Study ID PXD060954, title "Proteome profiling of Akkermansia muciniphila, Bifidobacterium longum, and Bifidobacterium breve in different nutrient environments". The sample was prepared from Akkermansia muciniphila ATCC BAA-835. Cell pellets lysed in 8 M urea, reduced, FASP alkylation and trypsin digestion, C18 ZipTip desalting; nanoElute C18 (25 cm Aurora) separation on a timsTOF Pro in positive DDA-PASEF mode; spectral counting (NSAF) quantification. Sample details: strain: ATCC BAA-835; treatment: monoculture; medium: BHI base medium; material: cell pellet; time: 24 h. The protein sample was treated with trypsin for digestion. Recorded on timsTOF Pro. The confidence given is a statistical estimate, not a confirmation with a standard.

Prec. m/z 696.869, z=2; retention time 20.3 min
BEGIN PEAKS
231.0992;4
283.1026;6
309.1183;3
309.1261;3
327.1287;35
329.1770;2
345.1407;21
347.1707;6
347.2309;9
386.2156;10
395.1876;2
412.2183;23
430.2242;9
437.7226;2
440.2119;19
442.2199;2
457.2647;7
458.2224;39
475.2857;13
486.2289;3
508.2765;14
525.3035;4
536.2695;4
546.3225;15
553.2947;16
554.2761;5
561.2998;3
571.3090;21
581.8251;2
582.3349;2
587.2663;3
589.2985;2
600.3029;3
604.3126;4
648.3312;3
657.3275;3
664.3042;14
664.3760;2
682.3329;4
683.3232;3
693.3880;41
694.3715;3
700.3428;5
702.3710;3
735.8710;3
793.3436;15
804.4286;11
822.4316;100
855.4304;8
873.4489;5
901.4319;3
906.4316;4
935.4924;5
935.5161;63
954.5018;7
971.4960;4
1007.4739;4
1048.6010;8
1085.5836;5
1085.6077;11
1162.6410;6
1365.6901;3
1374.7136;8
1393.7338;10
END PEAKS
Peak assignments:
347.23	y3
475.29	y4
546.32	y5
693.39	y6
822.43	y7
935.52	y8
1048.60	y9
1162.64	y10
581.83	y10 2+
231.10	b2
345.14	b3
458.22	b4
571.31	b5
700.34	b6
804.43	y7-H2O
327.13	b3-H2O
440.21	b4-H2O
553.29	b5-H2O
554.28	b5-NH3
682.33	b6-H2O
683.32	b6-NH3
901.43	b8-NH3
347.17	internal-FAQ
Peptide: ETNLIEFAQLSK
Reliability: 0.99
Could also be: none
Modifications: none
Explained intensity: 66%
Cleavages seen: 8 of 11
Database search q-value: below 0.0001
Source protein: TrkA-N domain protein (Amuc_0807, B2UQA5)
Location: 221-232
Species: Akkermansia muciniphila